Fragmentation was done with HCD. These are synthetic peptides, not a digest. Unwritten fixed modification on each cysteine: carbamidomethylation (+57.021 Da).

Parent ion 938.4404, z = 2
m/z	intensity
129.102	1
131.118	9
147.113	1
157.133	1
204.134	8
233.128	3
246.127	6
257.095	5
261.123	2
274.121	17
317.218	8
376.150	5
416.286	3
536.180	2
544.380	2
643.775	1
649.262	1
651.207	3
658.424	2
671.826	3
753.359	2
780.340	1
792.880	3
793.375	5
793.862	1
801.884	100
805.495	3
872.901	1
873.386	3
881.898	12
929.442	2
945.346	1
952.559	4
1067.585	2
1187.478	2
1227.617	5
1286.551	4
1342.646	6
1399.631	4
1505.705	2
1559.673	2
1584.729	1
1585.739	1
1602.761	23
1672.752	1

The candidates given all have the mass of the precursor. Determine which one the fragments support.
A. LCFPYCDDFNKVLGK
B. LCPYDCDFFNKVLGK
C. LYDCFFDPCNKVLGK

Answer: B

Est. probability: 99%
Ion assignments: 129.10 = y1-H2O, 147.11 = y1, 204.13 = y2, 233.13 = PY-CO internal, 246.13 = a2, 261.12 = PY internal, 274.12 = b2, 317.22 = y3, 376.15 = PYD internal, 416.29 = y4, 536.18 = CPYD internal, 544.38 = y5, 649.26 = b5, 651.21 = PYDCD internal, 658.42 = y6, 671.83 = y11 2+, 753.36 = y12 2+, 780.34 = b12 2+, 792.88 = y13-H2O 2+, 793.38 = y13-NH3 2+, 801.88 = y13 2+, 805.50 = y7, 872.90 = y14-H2O 2+, 873.39 = y14-NH3 2+, 881.90 = y14 2+, 929.44 = parent-H2O 2+, 952.56 = y8, 1067.59 = y9, 1227.62 = y10, 1342.65 = y11, 1505.71 = y12, 1559.67 = b12, 1585.74 = y13-NH3, 1602.76 = y13, 1672.75 = b13